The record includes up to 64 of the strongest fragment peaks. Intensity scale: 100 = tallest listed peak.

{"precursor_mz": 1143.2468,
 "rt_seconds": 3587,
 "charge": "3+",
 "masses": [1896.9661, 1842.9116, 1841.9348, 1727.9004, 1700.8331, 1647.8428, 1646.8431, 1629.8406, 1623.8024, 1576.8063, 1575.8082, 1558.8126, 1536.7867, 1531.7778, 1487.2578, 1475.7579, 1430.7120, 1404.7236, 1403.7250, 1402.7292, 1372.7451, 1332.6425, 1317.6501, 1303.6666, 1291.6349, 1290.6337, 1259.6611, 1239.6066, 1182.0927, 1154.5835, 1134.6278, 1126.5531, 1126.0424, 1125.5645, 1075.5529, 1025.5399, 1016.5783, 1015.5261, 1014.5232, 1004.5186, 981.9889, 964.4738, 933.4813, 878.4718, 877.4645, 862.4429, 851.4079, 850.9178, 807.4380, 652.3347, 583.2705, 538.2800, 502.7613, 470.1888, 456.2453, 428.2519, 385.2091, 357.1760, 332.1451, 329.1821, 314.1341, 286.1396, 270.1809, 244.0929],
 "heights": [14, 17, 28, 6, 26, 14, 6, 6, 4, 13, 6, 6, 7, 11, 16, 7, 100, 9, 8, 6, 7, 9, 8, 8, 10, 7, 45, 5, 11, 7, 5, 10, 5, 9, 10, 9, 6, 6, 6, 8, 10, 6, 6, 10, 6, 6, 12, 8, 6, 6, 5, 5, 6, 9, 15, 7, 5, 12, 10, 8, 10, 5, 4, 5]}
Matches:
1. SHPGLAAEVAAALDVEPVPTNAYEFASGEIFVR	90%
Molecular formula: C155H235N39O49
Theoretical neutral mass: 3426.7096 Da
Share of listed intensity explained: 26%
Bond coverage: 13 of 32
Organism: Frankia alni
Explained peaks: y15 (1700.83) | y17 (1896.97) | b16 (1531.78) | b12 (1075.55) | y8 (878.47) | y9 (1025.54) | y11 (1317.65) | y15^2 (850.92) | b14 (1303.67) | b11 (1004.52) | y10 (1154.58) | b9 (862.44) | b18 (1727.90) | b10 (933.48) | b14^2 (652.33) | b15 (1402.73) | b11^2 (502.76) | y7 (807.44) | b12^2 (538.28) | internal-LAAE (385.21) | y23-NH3^2 (1239.61)
Another precursor seems to contribute: LLLANLATALFEHGGITTTEAK, 2+, precursor 1142.63. Ions: y9 (877.46) | y10 (1014.52) | y12 (1290.63) | y13 (1403.73) | y15 (1575.81) | y16 (1646.84)

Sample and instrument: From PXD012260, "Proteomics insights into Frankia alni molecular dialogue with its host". The sample was taken from Frankia alni ACN14a. The sample: strain: ACN14a. Peptides were generated by digestion with trypsin. Spectrometer: Q Exactive.